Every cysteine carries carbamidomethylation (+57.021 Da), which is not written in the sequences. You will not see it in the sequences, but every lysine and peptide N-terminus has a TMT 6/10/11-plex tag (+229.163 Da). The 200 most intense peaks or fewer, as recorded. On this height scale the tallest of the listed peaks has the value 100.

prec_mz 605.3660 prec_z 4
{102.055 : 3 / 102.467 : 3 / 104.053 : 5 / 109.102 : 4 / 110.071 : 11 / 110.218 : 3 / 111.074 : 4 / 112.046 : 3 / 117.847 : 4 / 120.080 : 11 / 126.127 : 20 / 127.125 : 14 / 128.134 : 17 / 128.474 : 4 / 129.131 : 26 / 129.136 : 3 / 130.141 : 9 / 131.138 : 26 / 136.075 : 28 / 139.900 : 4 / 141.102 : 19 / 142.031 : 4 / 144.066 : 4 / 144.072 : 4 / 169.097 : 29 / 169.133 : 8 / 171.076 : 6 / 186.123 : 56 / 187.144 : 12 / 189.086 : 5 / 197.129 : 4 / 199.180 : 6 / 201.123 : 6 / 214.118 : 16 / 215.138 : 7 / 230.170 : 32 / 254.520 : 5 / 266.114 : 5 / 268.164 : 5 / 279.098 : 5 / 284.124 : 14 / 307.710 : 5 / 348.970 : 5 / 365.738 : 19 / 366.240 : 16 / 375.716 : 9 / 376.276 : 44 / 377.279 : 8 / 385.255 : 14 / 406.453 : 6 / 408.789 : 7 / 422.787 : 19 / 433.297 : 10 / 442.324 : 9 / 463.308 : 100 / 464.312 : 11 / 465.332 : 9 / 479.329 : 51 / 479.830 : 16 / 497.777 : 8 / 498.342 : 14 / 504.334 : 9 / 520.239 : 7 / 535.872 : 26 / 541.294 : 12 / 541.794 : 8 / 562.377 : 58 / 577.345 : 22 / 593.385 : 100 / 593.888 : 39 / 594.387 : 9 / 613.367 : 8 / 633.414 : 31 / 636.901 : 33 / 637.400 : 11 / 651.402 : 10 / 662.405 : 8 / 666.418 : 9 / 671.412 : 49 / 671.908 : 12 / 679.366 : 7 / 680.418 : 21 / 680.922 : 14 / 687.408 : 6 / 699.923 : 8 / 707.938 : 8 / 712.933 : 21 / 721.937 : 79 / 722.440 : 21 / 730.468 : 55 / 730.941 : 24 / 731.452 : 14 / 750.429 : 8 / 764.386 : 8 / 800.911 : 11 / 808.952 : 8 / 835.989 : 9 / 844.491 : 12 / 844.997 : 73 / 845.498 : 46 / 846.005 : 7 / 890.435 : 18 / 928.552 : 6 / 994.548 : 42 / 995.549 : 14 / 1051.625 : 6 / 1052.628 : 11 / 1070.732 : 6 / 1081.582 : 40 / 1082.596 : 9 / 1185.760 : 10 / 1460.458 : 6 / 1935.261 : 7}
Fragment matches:
  463.308 y2
  593.385 b7(2+)
  721.937 b10-18(2+)
  844.997 b12(2+)
  562.377 y3
  730.468 y5
  479.329 b5(2+)
  671.412 b9-18(2+)
  845.498 b12(2+) M+1
  376.276 y1
  593.888 b7(2+) M+1
  636.901 b8(2+)
  230.170 intact tag
  633.414 y4
  169.097 int(PA)
  129.131 reporter ion
  131.138 reporter ion
  535.872 b6(2+)
  730.941 b10(2+)
  680.418 b9(2+)
  722.440 b10-18(2+) M+1
  126.127 reporter ion
  141.102 int(PA-28)
  365.738 y5(2+)
  422.787 b4(2+)
  128.134 reporter ion
  366.240 y5(2+) M+1
  479.830 b5(2+) M+1
  680.922 b9(2+) M+1
  127.125 reporter ion
  284.124 int(DPA)
  671.908 b9-18(2+) M+1
  844.491 y14(2+)
  187.144 int(TI-28)
  637.400 b8(2+) M+1
  464.312 y2 M+1
  1185.760 b7
  130.141 reporter ion
  594.387 b7(2+) M+2
  835.989 b12-18(2+)
  377.279 y1 M+1
  215.138 int(TI)
  846.005 b12(2+) M+2
  1070.732 b6
  201.123 int(SL)
  171.076 int(ST-18)
  268.164 int(PAV)
  189.086 int(ST)
  197.129 int(TI-18)
  129.136 reporter ion
Candidates, best first:
#1 KGSLLIDSSTIDPAVSK, firm, 99%
Error: -0.0 ppm
From protein: 3-hydroxyisobutyrate dehydrogenase (HIBADH, A0ABI7XB76)
Position in protein: 125-141
Neutral mass: 2417.435 Da

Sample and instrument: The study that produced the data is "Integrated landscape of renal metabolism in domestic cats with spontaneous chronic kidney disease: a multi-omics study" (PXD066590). Organism(s): Felis catus. Sample conditions: material: kidney cortex. The peptides come from proteins digested with trypsin. Instrument of acquisition: Orbitrap Fusion Lumos.